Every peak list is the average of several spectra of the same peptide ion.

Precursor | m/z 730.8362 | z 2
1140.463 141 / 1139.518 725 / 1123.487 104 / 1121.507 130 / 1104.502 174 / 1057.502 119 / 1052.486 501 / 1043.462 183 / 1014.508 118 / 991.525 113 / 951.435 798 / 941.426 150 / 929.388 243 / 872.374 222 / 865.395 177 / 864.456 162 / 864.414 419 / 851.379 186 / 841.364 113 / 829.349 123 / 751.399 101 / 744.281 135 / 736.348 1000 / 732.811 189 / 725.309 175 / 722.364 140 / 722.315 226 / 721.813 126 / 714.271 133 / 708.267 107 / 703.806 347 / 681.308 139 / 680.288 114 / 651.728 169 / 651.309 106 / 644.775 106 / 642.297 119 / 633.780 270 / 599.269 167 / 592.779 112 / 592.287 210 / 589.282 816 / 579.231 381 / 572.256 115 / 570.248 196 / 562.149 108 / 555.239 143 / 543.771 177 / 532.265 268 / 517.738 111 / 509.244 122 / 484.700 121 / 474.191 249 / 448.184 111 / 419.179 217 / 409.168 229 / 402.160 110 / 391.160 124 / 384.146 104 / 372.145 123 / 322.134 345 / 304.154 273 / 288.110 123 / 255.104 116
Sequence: TGYSTSQFGLDER
ID confidence: near certain, 99%
Chemical formula: C62H93N17O24
Explained intensity: 59%
Cleavages seen: 10 of 12
Assignments:
304.154,y2
419.179,y3
532.265,y4
589.282,y5
736.348,y6
864.414,y7
951.435,y8
1052.486,y9
1139.518,y10
570.248,y10 2+
680.288,y12 2+
322.134,b3
409.168,b4
725.309,b7
872.374,b8
929.388,b9
402.160,y3-NH3
572.256,y5-NH3
517.738,y9-H2O 2+
1121.507,y10-H2O
391.160,b4-H2O
579.231,b6-H2O
708.267,b7-NH3
1140.463,b11-NH3
721.813,prec-H2O 2+
722.315,prec-NH3 2+

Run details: Sample source (organism): Zea mays. Fragmentation technique: CID.